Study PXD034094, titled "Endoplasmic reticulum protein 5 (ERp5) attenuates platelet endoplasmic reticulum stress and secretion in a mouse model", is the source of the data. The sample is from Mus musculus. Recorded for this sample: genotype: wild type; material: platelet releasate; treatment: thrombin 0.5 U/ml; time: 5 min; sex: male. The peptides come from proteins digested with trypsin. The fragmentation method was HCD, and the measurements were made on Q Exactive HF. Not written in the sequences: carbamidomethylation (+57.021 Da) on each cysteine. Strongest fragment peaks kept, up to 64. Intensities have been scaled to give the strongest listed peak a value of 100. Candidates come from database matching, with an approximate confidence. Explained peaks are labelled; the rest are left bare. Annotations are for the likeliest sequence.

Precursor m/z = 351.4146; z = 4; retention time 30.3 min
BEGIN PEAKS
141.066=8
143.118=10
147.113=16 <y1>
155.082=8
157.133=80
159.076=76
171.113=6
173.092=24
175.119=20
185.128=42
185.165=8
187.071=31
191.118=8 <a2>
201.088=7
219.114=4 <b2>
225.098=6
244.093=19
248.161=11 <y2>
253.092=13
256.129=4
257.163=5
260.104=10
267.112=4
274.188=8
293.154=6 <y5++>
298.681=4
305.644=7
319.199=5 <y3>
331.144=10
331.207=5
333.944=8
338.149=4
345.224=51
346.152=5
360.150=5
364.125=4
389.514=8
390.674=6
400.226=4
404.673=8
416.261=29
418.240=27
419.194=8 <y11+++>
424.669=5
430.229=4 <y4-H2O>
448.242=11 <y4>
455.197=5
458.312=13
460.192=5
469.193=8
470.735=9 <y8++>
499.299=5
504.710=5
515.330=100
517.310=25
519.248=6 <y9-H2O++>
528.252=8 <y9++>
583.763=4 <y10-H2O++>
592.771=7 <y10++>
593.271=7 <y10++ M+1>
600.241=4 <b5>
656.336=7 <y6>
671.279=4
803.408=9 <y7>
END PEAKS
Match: FAEDHFAHEATK
Confidence: confident
Modifications: none | Chemical formula: C63H87N17O20 | Bonds covered: 11 of 11 | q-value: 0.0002 | Stretches of unproven order: none